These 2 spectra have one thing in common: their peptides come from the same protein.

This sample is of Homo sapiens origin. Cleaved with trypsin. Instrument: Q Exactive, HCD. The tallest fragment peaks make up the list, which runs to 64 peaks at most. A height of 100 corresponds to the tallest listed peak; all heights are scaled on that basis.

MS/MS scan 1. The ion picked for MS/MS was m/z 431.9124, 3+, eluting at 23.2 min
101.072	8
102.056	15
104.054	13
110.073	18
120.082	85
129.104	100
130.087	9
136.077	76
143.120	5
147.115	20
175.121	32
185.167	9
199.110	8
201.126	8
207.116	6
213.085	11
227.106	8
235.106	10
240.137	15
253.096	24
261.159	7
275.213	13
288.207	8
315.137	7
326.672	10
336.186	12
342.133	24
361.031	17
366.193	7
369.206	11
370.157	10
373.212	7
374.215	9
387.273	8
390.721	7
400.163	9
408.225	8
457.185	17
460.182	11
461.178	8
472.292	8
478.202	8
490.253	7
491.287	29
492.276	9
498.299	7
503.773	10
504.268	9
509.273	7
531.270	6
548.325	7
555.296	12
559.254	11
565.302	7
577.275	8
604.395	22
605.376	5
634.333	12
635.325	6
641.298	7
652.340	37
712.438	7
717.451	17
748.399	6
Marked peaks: 147.115: y_1 +K | 275.213: y_2 +K | 491.287: y_4 +SE | 717.451: y_6 +LL | 315.137: b_3 +QDA | 478.202: b_4 +Y | 577.275: b_5 +V | 129.104: y_1-H2O | 130.087: y_1-NH3 | 460.182: b_4-H2O | 461.178: b_4-NH3 | 559.254: b_5-H2O | 565.302: b_10-H2O(2+) | 101.072: a_1 | 102.056: imm. E | 136.077: imm. Y
Putative IDs:
#1 QDAYVLLSEKK (confidence 99%)

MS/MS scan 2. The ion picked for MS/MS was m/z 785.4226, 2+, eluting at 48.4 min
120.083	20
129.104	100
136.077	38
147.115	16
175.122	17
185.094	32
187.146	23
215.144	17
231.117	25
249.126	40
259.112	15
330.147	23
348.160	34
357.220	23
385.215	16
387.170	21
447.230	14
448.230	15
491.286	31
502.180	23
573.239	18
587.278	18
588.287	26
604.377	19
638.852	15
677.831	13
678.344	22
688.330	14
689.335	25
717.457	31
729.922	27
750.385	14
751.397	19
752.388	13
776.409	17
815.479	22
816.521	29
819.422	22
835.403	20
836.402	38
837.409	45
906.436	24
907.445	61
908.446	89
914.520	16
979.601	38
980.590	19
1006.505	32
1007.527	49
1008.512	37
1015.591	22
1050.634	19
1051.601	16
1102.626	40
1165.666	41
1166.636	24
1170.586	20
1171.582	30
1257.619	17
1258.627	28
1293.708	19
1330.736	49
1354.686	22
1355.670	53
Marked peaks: 147.115: y_1 +K | 491.286: y_4 +SEK | 604.377: y_5 +L | 717.457: y_6 +L | 816.521: y_7 +V | 979.601: y_8 +Y | 1050.634: y_9 +A | 1165.666: y_10 +D | 1293.708: y_11 +Q | 129.104: y_1-H2O | 638.852: y_11-NH3(2+) | 259.112: b_2-H2O | 387.170: b_3-H2O | 573.239: b_5-H2O | 249.126: a_2 | 776.409: parent-H2O(2+) | 120.083: imm. F | 136.077: imm. Y
Putative IDs:
#1 EFQDAYVLLSEKK (confidence 99%)

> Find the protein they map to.
60 kDa heat shock protein, mitochondrial (HSPD1, P10809).

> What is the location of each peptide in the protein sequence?
EFQDAYVLLSEKK (238-250), QDAYVLLSEKK (240-250).

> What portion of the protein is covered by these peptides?
13 of its 573 residues (2%).